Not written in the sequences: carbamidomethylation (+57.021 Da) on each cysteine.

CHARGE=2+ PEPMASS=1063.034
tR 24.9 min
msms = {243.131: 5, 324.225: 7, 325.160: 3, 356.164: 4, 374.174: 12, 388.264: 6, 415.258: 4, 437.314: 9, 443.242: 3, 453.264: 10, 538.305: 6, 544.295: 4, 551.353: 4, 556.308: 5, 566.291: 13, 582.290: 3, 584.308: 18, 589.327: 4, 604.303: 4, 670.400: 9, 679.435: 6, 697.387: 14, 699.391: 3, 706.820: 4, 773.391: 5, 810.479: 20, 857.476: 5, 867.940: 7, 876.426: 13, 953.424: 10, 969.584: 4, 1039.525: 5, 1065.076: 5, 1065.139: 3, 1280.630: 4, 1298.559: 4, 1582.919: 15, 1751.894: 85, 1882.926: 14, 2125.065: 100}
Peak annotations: 582.290 = y5, 953.424 = y8, 1751.894 = y15, 1882.926 = y16, 243.131 = b2, 374.174 = b3, 584.308 = b5, 697.387 = b6, 810.479 = b7, 1298.559 = y11-17, 867.940 = y15-17^2+, 356.164 = b3-18, 566.291 = b5-18, 2125.065 = precursor, 324.225 = internal PLI, 551.353 = internal PLIIN
Peptide candidates:
1. ELMPLIINTFQDQSNSFK [0.90]
Modified residues: none; Monoisotopic mass: 2124.0561 Da; Backbone bonds with an ion: 7 of 17; Source protein: Serine/threonine-protein kinase TOR2 (TOR2, P32600); Position in protein: 801-818; Precursor neutral mass: 2124.053 Da

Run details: The sample originates from Saccharomyces cerevisiae. Sample details: strain: BY4741; material: isolated vacuoles; genotype: vps35 deletion; time: stationary phase. Proteins were digested with trypsin. Acquisition was done on timsTOF Pro.